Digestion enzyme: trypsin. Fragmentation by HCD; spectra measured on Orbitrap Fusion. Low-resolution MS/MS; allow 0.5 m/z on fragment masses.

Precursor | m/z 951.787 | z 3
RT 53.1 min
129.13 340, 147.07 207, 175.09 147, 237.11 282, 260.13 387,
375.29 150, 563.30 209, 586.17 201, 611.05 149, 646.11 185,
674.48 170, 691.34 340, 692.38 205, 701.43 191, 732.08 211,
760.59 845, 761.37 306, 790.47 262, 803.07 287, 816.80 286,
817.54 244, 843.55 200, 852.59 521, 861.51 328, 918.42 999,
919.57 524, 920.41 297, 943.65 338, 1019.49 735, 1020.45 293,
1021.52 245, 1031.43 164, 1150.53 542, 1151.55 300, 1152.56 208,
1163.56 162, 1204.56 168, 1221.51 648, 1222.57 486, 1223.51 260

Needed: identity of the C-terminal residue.
Arginine, i.e. R.

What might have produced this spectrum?
1. VHLTHIGSGEMGAGDGLAMTGAVQEQMR (confidence 0.99)

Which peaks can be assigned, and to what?
175.09 y1 | 237.11 b2 | 563.30 y4 | 646.11 b13^2 or b20^3 | 674.48 b14^2 | 691.34 y5 | 701.43 b6 | 732.08 b15^2 | 760.59 b16^2 | 790.47 y6 | 816.80 b17^2 | 843.55 b18-H2O^2 | 852.59 b18^2 | 861.51 y7 | 918.42 y8 | 919.57 y8 isotope | 1019.49 y9 | 1020.45 y9 isotope | 1031.43 b10 | 1150.53 y10 | 1151.55 y10 isotope | 1204.56 y11-NH3 | 1221.51 y11 | 1222.57 y11 isotope